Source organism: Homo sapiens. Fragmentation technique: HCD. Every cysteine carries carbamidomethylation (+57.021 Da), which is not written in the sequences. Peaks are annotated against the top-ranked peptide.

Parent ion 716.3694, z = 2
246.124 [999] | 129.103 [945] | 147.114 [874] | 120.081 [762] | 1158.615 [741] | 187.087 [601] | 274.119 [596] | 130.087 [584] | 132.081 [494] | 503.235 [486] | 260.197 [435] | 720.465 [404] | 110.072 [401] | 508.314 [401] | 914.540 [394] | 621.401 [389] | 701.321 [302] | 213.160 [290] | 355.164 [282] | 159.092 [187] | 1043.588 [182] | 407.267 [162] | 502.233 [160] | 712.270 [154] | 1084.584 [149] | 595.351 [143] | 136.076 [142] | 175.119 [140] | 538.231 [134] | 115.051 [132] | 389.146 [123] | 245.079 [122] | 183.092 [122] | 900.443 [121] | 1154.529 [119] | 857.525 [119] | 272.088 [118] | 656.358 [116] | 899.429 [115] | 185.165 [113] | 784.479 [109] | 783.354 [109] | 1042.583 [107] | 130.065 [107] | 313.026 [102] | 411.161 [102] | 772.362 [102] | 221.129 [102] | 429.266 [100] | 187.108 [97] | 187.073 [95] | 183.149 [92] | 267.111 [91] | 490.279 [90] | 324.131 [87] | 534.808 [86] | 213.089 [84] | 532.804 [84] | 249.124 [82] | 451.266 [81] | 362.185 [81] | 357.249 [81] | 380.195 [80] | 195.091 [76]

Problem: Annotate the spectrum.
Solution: y1+ 147.114; y2+ 260.197; y3+ 407.267; y4+ 508.314; y5+ 621.401; y6+ 720.465; y7+ 857.525; y7++ 429.266; y8+ 914.540; y9+ 1043.588; y10+ 1158.615; b2+ 274.119; b3+ 389.146; b6+ 712.270; y1-H2O+ 129.103; y1-NH3+ 130.087; b10-H2O+ 1154.529; a2+ 246.124; VL-CO internal 185.165; EG internal 187.073; VL internal 213.160; TF-CO internal 221.129; DE internal 245.079; TF internal 249.124; EGH internal 324.131; HVLT internal 451.266; imm(H) 110.072; imm(F) 120.081; imm(W) 159.092

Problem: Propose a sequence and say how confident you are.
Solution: SWDEGHVLTFLK - 99%

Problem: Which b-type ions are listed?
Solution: b2, b3 and b6.

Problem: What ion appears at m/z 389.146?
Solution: The signal at m/z 389.146 corresponds to b3+, namely the first 3 residues (SWD), charge 1+.